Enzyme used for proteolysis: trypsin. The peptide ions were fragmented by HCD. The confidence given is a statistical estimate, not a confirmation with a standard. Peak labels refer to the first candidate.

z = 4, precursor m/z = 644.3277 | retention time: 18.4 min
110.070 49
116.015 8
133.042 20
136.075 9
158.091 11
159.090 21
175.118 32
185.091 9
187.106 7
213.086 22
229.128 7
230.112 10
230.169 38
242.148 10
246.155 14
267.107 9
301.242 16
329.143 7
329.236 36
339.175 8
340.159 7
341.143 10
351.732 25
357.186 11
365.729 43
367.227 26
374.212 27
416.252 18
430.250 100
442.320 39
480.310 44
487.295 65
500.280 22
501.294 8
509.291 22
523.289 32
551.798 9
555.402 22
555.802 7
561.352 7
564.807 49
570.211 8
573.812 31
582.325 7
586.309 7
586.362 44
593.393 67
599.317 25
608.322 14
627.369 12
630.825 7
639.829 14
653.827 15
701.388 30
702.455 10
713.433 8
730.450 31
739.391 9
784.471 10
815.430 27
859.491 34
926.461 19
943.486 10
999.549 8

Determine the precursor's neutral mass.
Take the m/z, subtract 1.00728, multiply what remains by 4, and you get 2573.282 Da.

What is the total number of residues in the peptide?
19 residues in total.

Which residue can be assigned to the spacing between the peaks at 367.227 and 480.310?
Taking the difference yields 113.083, in agreement with leucine or isoleucine (L/I), residue mass 113.084.

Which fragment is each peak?
175.118 (y1 +R), 246.155 (y2 +A), 374.212 (y3 +Q), 487.295 (y4 +I), 586.362 (y5 +V), 701.388 (y6 +D), 815.430 (y7 +N), 943.486 (y8 +Q), 367.227 (b1 +(tmt)-H), 480.310 (b2 +L), 593.393 (b3 +L), 730.450 (b4 +H), 365.729 (b4(2+)), 859.491 (b5 +E), 430.250 (b5(2+)), 523.289 (b6(2+) +W), 573.812 (b7(2+) +T), 653.827 (b8(2+) +C(cam)), 158.091 (y1-NH3), 229.128 (y2-NH3), 357.186 (y3-NH3), 926.461 (y8-NH3), 564.807 (b7-H2O(2+)), 702.455 (a4), 639.829 (p-H2O(4+)), 185.091 (internal PD-CO), 213.086 (internal PD), 242.148 (internal IQ), 267.107 (internal HE), 329.143 (internal NDV), 341.143 (internal PDQ), 570.211 (internal PDQND), 110.070 (Imm-H), 133.042 (Imm-C(cam)), 159.090 (Imm-W), 230.169 (cleaved tag)

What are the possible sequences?
- (tmt)-HLLHEWTC(cam)LPDQNDVIQAR: high

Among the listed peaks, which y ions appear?
y1, y2, y3, y4, y5, y6, y7 and y8.